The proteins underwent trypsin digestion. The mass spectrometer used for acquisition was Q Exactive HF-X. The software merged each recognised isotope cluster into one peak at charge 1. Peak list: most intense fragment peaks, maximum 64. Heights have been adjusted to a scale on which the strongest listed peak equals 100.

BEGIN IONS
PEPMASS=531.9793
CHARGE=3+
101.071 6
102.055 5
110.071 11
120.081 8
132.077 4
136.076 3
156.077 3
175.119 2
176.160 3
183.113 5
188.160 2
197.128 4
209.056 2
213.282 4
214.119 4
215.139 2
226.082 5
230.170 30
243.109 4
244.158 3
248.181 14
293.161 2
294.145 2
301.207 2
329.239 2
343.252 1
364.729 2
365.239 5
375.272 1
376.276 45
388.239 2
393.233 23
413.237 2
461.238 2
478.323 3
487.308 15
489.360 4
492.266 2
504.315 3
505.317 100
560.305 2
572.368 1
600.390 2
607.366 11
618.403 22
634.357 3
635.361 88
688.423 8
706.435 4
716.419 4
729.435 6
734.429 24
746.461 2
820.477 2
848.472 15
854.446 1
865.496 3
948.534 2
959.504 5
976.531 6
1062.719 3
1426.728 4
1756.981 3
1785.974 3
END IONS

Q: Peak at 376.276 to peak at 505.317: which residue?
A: Difference 129.041, in line with glutamate (E) (residue mass 129.043).

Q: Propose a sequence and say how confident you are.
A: [TMT6plex]-YLEVNQLEK[TMT6plex]
Est. probability: 0.99
Next best: none in contention

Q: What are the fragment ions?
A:
101.071: imm(Q)
102.055: imm(E)
136.076: imm(Y)
214.119: int(VN)
230.170: cleaved tag
243.109: int(NQ)
244.158: y2-H2O++
364.729: y4-H2O++
365.239: a1
376.276: y1
393.233: b1
478.323: a2
487.308: y2-H2O
505.317: y2
600.390: y3-H2O
607.366: a3
618.403: y3
635.361: b3
706.435: a4
716.419: b4-H2O
729.435: y4-NH3
734.429: b4
746.461: y4
820.477: a5
848.472: b5
948.534: a6
959.504: b6-NH3
976.531: b6

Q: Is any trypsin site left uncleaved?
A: No missed cleavages.